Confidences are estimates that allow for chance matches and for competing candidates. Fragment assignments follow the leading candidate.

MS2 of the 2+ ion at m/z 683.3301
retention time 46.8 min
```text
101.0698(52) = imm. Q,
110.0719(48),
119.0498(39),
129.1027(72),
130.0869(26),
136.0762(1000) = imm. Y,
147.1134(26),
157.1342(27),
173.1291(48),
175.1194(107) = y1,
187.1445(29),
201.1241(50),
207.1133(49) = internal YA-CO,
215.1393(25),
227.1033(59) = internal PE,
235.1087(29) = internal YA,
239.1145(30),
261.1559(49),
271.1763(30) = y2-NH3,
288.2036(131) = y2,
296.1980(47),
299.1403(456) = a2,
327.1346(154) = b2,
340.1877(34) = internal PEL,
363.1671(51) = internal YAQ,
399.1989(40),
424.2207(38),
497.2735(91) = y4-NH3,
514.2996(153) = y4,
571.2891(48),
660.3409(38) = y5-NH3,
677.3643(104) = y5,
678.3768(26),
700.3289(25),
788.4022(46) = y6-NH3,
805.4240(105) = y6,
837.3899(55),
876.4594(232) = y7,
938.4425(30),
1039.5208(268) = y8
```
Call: YYYAQYPELR (99%)
PTMs: none
Calculated mass: 1364.6401 Da
Precursor error: +4.1 ppm
Bonds covered: 7 of 9
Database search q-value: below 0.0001
From protein: Phosphoribosyltransferase domain-containing protein (HMPREF9195_02090, A0AA87TE91)
Location: 184-193
Precursor neutral mass: 1364.646 Da
Probably co-isolated: LSLLTHEFYGGK [z=2] - y1 147.11; b2 201.12; y3 261.16; y4 424.22; y5 571.29; y6 700.33; y7 837.39; y8 938.44

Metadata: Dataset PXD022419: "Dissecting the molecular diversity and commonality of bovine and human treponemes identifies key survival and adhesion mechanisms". Sample conditions: material: cell pellet. Proteins were cut into peptides with trypsin. What were the spectra measured on? Q Exactive.